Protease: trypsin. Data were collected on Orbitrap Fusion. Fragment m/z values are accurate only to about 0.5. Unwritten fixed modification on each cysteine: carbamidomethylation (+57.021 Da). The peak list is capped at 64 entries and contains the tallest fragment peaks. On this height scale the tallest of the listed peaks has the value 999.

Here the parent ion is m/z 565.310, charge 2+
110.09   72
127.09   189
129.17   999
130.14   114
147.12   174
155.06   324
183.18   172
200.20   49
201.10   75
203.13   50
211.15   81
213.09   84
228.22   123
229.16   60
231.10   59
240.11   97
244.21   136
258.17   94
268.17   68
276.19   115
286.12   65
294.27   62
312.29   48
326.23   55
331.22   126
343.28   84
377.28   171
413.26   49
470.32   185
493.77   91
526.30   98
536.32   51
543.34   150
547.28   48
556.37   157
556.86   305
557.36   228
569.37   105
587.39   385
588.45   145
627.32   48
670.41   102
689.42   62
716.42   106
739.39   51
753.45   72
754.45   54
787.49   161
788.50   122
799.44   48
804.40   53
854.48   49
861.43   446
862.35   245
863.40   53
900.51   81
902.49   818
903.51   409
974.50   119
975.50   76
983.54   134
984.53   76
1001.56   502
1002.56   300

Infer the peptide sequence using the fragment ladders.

The precursor ion (m/z 565.310, charge 2+) has a neutral mass of 1128.605 Da.

Here is the y series, read from the C-terminus and starting from water plus a proton (19.018):
y1 147.12: +128.10 = K/Q
y2 276.19: +129.07 = E
y3 377.28: +101.09 = T
y5 587.39: +210.11 = a gap (could be L/I + P, in either order)
y6 716.42: +129.03 = E
y7 787.49: +71.07 = A
y8 902.49: +115.00 = D
y9 1001.56: +99.07 = V
Gap between the last y ion and the whole peptide (MH+): 128.05 = K/Q

b series, read from the N-terminus, beginning at a proton (1.007):
b2 228.22: +227.21 = a gap (could be A + R, or K/Q + V, or L/I + N, in either order)
b3 343.28: +115.06 = D
b5 543.34: +200.06 = a gap (could be A + E, or L/I + S, or T + V, in either order)
b7 753.45: +210.11 = a gap (could be L/I + P, in either order)
b8 854.48: +101.03 = T
b9 983.54: +129.06 = E
Remainder from the last b ion to MH+ minus water: 128.06 = K/Q

These steps get as far as (K/Q)VDAE<210.11>TE(K/Q), leaving the gaps open.

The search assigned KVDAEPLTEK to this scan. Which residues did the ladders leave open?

PL accounts for the 210.11 gap (calc. 210.137).
Its calculated mass is 1128.603 Da, and the precursor gives 1128.605.

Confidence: firm
What each peak is:
129.17,y1-18
147.12,y1
200.20,a2
211.15,b2-17
228.22,b2
258.17,y2-18
276.19,y2
294.27,y5^2+
326.23,b3-17
343.28,b3
377.28,y3
526.30,b5-17
543.34,b5
556.37,prec-18^2+
569.37,y5-18
587.39,y5
588.45,y5 13C
716.42,y6
753.45,b7
787.49,y7
854.48,b8
902.49,y8
903.51,y8 13C
983.54,b9
1001.56,y9
1002.56,y9 13C